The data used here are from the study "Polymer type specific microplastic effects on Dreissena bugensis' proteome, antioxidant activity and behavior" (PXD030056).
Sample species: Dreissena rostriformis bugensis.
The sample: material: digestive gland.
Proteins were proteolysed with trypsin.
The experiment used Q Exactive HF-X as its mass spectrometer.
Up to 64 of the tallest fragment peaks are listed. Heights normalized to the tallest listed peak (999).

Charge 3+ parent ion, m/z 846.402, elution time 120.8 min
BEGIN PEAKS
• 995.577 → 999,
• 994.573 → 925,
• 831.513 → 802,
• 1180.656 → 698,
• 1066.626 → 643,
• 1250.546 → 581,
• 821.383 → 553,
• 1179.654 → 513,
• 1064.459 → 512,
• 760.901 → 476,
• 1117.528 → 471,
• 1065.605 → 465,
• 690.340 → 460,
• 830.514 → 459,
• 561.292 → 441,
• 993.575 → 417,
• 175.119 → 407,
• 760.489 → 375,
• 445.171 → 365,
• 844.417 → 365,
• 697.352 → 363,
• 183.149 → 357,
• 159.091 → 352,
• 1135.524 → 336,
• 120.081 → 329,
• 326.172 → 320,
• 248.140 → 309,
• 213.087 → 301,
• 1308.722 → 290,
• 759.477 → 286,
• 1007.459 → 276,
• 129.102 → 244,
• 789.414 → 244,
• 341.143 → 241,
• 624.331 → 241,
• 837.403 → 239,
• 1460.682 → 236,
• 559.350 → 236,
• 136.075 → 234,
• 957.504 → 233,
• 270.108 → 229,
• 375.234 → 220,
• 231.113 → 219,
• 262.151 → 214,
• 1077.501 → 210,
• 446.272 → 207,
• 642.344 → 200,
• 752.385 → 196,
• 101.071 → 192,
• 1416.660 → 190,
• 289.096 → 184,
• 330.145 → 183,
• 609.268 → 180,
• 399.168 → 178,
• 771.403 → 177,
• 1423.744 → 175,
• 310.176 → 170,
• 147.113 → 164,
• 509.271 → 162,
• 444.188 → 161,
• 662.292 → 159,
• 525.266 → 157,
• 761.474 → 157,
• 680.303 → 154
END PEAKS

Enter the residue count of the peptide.
Peptide length = 22 residues.

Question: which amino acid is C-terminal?
Arginine, written R.

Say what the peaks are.
y(1) 175.119
y(6) 690.340
y(7) 821.383
y(8) 1007.459
y(10) 1135.524
y(11) 1250.546
y(13) 1460.682
b(6) 642.344
b(7) 789.414
b(9) 1077.501
b(5)-H2O 525.266
b(6)-H2O 624.331
b(7)-H2O 771.403
int. PID 326.172
Imm-Q 101.071
Imm-F 120.081
Imm-W 159.091

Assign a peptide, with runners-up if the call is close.
EGDKIVFC(+57.02)QPIDAGWMEGTVER
Certainty: 0.99

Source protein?
Uncharacterized protein (DPMN_075698, A0A9D3YKZ8, Dreissena polymorpha), residues 290 to 311 (shared; other genes: 1).

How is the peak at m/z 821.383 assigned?
At m/z 821.383: y(7), corresponding to the last 7 residues (MEGTVER), charge 1+.

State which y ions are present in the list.
y1, y6, y7, y8, y10, y11 and y13.

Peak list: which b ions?
b6, b7 and b9.